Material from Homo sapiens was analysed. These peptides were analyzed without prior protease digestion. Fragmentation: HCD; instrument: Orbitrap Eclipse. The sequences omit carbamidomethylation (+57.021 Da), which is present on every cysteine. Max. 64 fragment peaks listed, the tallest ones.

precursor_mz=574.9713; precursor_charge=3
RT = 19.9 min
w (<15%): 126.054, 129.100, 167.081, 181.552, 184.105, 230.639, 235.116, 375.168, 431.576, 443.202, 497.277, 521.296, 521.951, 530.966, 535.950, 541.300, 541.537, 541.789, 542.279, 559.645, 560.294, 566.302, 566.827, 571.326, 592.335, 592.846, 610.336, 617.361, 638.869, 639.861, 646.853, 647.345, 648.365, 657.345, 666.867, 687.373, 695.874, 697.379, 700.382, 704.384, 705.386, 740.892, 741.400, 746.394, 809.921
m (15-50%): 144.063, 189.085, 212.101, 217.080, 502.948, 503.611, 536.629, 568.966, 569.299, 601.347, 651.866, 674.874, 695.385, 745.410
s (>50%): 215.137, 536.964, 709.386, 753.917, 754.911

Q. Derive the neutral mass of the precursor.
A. It is 1721.892 Da, since (m/z − 1.00728) × 3 gives that value.

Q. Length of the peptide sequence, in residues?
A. The peptide is 15 residues long.

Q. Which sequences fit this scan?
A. {"DTPNPTRRKPGKCPV": "confident"}

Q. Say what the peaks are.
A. 215.137 y2; 375.168 y3; 560.294 y5; 657.345 y6; 648.365 y11²⁺; 705.386 y12²⁺; 753.917 y13²⁺; 502.948 y13³⁺; 536.629 y14³⁺; 217.080 b2; 674.874 b12²⁺; 639.861 y11-NH3²⁺; 745.410 y13-NH3²⁺; 189.085 a2; 568.966 p-H2O³⁺; 569.299 p-NH3³⁺; 443.202 PGKC internal; 566.302 PNPTR internal; 536.964 y14³⁺+i